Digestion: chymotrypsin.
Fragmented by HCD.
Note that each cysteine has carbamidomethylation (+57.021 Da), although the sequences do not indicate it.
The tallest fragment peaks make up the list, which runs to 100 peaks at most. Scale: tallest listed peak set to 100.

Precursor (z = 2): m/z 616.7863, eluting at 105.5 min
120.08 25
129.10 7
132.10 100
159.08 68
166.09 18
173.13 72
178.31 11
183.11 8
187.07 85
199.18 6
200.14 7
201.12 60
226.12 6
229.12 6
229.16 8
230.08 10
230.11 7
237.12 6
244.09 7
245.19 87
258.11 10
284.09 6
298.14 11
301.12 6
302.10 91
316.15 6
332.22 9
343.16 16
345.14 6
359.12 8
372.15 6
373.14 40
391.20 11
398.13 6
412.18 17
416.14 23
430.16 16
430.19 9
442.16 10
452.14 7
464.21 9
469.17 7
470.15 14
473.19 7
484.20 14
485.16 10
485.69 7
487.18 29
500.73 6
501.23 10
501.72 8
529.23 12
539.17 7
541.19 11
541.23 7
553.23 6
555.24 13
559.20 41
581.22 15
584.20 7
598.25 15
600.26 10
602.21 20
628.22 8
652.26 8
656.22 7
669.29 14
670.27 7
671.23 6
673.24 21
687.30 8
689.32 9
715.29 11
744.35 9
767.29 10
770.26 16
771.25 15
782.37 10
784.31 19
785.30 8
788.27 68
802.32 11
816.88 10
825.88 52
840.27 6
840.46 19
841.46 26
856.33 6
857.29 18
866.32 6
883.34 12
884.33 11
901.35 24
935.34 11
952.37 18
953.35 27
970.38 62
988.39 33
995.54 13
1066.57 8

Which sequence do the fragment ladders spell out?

With a charge of 2+, the precursor at m/z 616.7863 amounts to 1231.558 Da as a neutral molecule.

From a start of water plus a proton (19.018), the y ions read from the C-terminal end:
y1 132.10: +113.08 = L/I
y2 245.19: +113.09 = L/I
y3 332.22: +87.03 = S
How far from the last y ion to MH+? 900.35 = residues left unassigned

From a start of one proton (1.007), the b ions read from the N-terminal end:
b(n) 187.07: +186.06 = a gap that could be W, or A + D, or E + G
b(n) 302.10: +115.03 = D
b(n) 373.14: +71.04 = A
b(n) 430.16: +57.02 = G
b(n) 559.20: +129.04 = E
b(n) 673.24: +114.04 = N
b(n) 788.27: +115.03 = D
b(n) 901.35: +113.08 = L/I
b(n) 988.39: +87.04 = S
Delta (MH+ - H2O - last b): 226.16 = maybe L/I + L/I

Combined: {186.06}DAGENDLSLL. These steps give only the mass of each gap. L stands for leucine or isoleucine, which have the same mass.

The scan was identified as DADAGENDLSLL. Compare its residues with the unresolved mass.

DA weighs 186.064, for the gap of 186.06.
Its calculated mass is 1231.557 Da, and the precursor gives 1231.558.

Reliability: 0.99
Labelled peaks: y1 = 132.10 | a2 = 159.08 | internal LS-CO = 173.13 | internal LS-H2O = 183.11 | b2 = 187.07 | internal LS = 201.12 | internal DL = 229.12 | internal ND = 230.08 | internal EN = 244.09 | y2 = 245.19 | internal ADA = 258.11 | b3-H2O = 284.09 | internal DLS-H2O = 298.14 | internal GEN = 301.12 | b3 = 302.10 | internal DLS = 316.15 | y3 = 332.22 | internal NDL = 343.16 | a4 = 345.14 | internal END = 359.12 | internal AGEN = 372.15 | b4 = 373.14 | internal GEND = 416.14 | b5 = 430.16 | internal NDLS = 430.19 | b6-H2O = 541.19 | b6 = 559.20 | b7-NH3 = 656.22 | b7 = 673.24 | b8-H2O = 770.26 | b8-NH3 = 771.25 | b8 = 788.27 | b9-H2O = 883.34 | b9-NH3 = 884.33 | b9 = 901.35 | b10-H2O = 970.38 | b10 = 988.39